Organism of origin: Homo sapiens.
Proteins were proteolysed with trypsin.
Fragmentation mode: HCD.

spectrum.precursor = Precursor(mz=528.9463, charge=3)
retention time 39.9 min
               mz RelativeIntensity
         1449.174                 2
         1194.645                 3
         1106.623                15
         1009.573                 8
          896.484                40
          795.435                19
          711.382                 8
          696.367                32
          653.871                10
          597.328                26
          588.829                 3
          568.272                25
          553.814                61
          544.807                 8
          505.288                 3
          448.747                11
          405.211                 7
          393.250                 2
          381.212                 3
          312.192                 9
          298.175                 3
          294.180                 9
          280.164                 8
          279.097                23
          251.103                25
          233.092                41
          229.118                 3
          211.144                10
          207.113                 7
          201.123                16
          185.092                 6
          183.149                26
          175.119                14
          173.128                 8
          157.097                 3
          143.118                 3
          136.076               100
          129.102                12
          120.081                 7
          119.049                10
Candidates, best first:
- YDLSPITVKYTER, almost certain
Formula: C72H113N17O23; Calculated monoisotopic mass: 1583.8195 Da; Share of listed intensity explained: 85%; Neutral mass: 1583.817 Da
Identified fragments: 136.076 Y immonium, 157.097 int(SP-28), 173.128 int(LS-28), 175.119 y1, 183.149 int(PI-28), 185.092 int(SP), 201.123 int(LS), 211.144 int(PI), 229.118 int(DL), 251.103 a2, 279.097 b2, 280.164 int(LSP-18), 294.180 int(PIT-18), 298.175 int(LSP), 312.192 int(PIT), 405.211 y3, 448.747 y7^2+, 505.288 y8^2+, 544.807 y9-18^2+, 553.814 y9^2+, 568.272 y4, 597.328 y10^2+, 653.871 y11^2+, 696.367 y5, 711.382 y12^2+, 795.435 y6, 896.484 y7, 1009.573 y8, 1106.623 y9